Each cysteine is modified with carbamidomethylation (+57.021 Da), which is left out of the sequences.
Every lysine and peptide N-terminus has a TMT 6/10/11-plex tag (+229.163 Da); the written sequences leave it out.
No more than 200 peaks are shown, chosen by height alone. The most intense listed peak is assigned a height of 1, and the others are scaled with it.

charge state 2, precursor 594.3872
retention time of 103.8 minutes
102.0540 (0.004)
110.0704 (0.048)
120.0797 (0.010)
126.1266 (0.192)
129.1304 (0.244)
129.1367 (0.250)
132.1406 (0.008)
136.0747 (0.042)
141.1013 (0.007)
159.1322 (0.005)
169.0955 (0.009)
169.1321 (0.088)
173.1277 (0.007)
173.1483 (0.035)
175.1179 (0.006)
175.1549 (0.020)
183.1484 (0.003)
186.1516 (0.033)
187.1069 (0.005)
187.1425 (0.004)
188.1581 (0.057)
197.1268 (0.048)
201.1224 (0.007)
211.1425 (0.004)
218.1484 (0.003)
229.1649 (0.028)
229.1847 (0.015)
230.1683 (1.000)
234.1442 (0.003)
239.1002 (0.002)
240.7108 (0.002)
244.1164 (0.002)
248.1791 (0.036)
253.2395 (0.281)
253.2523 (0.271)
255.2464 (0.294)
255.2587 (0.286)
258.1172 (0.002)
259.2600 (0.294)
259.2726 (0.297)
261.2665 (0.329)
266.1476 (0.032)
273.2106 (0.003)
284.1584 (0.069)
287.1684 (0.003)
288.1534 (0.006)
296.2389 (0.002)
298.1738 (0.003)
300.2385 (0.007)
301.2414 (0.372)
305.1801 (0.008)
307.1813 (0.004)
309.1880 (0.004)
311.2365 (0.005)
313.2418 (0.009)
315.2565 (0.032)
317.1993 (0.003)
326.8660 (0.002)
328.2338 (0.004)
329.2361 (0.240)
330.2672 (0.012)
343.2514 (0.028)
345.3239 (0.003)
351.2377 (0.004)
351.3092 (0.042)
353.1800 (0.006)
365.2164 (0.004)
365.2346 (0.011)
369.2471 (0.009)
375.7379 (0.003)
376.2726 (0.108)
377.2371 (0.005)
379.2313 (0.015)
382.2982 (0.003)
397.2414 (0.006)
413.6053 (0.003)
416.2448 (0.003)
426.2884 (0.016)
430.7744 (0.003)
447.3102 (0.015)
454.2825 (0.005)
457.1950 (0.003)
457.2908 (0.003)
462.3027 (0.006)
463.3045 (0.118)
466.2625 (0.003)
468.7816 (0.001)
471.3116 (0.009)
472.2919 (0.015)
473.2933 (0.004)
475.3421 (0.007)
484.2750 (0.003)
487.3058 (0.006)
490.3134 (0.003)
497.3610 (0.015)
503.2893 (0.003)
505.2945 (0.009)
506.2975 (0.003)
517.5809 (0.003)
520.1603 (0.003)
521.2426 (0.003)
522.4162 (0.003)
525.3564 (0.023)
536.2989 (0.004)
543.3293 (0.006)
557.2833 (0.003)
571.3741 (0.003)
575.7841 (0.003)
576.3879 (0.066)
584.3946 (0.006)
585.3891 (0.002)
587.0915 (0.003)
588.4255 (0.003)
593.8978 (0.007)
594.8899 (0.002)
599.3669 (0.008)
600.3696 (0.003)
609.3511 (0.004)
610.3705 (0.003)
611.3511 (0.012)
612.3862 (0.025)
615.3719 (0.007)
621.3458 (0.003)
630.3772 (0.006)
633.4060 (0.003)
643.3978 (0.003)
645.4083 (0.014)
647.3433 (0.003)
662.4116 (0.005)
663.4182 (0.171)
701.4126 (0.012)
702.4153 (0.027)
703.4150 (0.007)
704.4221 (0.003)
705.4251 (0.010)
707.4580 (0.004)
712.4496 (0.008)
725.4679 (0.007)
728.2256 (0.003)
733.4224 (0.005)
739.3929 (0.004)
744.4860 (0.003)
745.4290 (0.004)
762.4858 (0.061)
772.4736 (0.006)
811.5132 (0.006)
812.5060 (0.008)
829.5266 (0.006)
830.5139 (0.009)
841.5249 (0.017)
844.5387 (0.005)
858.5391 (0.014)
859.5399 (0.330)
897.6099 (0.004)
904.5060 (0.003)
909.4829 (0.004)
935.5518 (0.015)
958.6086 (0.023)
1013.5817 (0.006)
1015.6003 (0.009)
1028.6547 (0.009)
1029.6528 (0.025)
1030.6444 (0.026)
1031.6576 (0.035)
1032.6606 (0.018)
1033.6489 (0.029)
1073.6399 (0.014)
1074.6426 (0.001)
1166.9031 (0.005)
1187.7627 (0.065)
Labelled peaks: 126.13 [reporter ion] | 129.13 [reporter ion] | 129.14 [reporter ion] | 230.17 [whole tag] | 266.15 [internal PVS-H2O] | 284.16 [internal PVS] | 288.15 [internal SLS] | 301.24 [a1] | 329.24 [b1] | 376.27 [y1] | 397.24 [internal PVSL] | 426.29 [b2] | 463.30 [y2] | 484.28 [internal PVSLS] | 497.36 [a3] | 525.36 [b3] | 576.39 [y3] | 584.39 [a4] | 612.39 [b4] | 645.41 [y4-H2O] | 663.42 [y4] | 707.46 [b5-H2O] | 725.47 [b5] | 762.49 [y5] | 812.51 [b6] | 841.52 [y6-H2O] | 859.54 [y6] | 1187.76 [parent]
Best match: VPVSLSK
How sure: very high
Mods: only the fixed ones
Formula: C49[13C]8H100N10[15N]2O14
Error: -7.8 ppm
Share of listed intensity explained: 50%
Bond coverage: 6 of 6
Taxon: Mytilus galloprovincialis
Precursor neutral mass: 1186.760 Da
Order not fixed by the main ion series: none

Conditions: Sample from Mytilus galloprovincialis. The study tests how two cryoprotectants, dimethyl sulfoxide and ethylene glycol, affect Mediterranean mussel oocytes, either alone with flash freezing or followed by monitored slow freezing, against seawater controls. Oocytes from four females were split into five treatments. The 20 samples were TMT-labelled and pooled, so each run holds a mix of conditions. Proteolysis: trypsin. The peptides were measured on LTQ Orbitrap Elite.